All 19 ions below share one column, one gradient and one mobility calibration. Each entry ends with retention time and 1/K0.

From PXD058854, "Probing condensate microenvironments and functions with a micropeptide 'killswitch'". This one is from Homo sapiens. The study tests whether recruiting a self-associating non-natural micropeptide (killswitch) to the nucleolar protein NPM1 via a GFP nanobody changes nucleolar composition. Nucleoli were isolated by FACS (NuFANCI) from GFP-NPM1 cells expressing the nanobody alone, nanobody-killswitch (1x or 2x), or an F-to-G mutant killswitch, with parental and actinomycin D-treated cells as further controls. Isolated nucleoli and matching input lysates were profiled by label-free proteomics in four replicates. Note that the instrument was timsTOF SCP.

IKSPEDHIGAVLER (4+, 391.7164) RT 26.3 min; 1/K0 = 0.747
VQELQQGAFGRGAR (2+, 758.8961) RT 19.9 min; 1/K0 = 1.043
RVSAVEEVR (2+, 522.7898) RT 16.8 min; 1/K0 = 0.863
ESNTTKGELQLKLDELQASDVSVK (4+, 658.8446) RT 38.4 min; 1/K0 = 0.900
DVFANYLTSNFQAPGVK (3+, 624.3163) RT 49.0 min; 1/K0 = 0.853
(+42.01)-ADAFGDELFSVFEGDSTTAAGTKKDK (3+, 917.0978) RT 59.2 min; 1/K0 = 1.041
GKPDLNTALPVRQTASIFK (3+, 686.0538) RT 38.0 min; 1/K0 = 0.863
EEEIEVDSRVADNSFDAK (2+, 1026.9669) RT 29.5 min; 1/K0 = 1.304
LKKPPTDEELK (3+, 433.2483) RT 13.8 min; 1/K0 = 0.788
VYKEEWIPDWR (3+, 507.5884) RT 39.3 min; 1/K0 = 0.802
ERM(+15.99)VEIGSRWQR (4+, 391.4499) RT 18.8 min; 1/K0 = 0.723
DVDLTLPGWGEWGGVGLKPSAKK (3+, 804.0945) RT 50.6 min; 1/K0 = 0.971
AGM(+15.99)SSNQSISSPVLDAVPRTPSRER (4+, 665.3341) RT 30.2 min; 1/K0 = 0.919
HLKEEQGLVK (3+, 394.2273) RT 13.0 min; 1/K0 = 0.705
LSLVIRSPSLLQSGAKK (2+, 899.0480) RT 37.4 min; 1/K0 = 1.204
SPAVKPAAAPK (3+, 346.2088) RT 12.0 min; 1/K0 = 0.731
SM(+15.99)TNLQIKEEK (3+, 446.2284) RT 15.2 min; 1/K0 = 0.766
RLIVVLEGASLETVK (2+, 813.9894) RT 41.9 min; 1/K0 = 1.107
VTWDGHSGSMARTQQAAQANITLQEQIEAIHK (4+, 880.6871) RT 37.3 min; 1/K0 = 1.098